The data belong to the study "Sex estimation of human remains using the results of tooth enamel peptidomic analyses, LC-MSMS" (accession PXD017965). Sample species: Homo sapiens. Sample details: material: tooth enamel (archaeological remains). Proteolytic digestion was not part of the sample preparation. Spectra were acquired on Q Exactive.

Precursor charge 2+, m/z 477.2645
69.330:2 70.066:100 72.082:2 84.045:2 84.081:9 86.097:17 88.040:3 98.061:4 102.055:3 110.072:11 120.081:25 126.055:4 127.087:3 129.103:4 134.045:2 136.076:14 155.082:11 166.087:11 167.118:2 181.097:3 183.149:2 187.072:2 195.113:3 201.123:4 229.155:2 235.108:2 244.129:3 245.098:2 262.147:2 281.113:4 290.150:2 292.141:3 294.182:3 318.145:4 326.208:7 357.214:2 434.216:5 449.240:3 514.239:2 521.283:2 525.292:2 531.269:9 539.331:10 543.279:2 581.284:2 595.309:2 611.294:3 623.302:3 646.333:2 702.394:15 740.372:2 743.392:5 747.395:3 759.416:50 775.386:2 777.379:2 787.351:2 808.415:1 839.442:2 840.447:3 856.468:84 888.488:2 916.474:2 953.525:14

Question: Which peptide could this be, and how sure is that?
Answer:
1. PPGYGRPPI: 99%

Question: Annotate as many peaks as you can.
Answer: imm P (70.066), imm L/I (86.097), internal PG-CO (127.087), imm Y (136.076), internal PG (155.082), a2 (167.118), b2 (195.113), y2 (229.155), internal PGY (318.145), y3 (326.208), internal GYGR (434.216), internal PGYGR (531.269), y5 (539.331), b6-NH3 (611.294), y6 (702.394), y7 (759.416), y8-NH3 (839.442), y8 (856.468), precursor (953.525)